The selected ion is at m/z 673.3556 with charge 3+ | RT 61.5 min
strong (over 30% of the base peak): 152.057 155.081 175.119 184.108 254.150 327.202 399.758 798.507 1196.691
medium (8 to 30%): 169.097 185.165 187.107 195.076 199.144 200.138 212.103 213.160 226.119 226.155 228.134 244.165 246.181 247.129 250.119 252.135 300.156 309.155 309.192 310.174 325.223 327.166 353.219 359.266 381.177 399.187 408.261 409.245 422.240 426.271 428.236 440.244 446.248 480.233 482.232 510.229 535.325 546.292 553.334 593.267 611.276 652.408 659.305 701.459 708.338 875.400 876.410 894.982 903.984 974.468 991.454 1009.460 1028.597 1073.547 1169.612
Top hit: NPPTSSHTPATEPGATILVK 90%
Molecular formula: C88H144N24O30; Calculated monoisotopic mass: 2017.0480 Da; Precursor error: -1.5 ppm; Matched intensity: 40%; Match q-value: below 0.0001; Organism: Ruegeria pomeroyi; Neutral mass: 2017.045 Da; Order not shown by the fragments: N1-P2, T4-T8, P9-A10, T11-E12, G14-I17, V19-K20
Annotated peaks:
y8 798.51
y8++ 399.76
a2 184.11
y12 1196.69
b3 309.16
PGATIL internal 553.33
b2 212.10
y3 359.27
y7 701.46
y2 246.18
y18++ 903.98
PGA internal 226.12
PGAT internal 327.17
PTSSHT internal 611.28
y18-H2O++ 894.98
y10 1028.60
PTSSH internal 510.23
b2-NH3 195.08
PATE internal 399.19
b13++ 659.31

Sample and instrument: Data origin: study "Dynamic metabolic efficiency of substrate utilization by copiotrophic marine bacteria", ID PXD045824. Species listed for the study: Alteromonas macleodii and Ruegeria pomeroyi DSS-3. Sample details: strain: DSS-3; material: cells; medium: glucose + acetate. Proteins were digested with trypsin. Spectra from Orbitrap Fusion.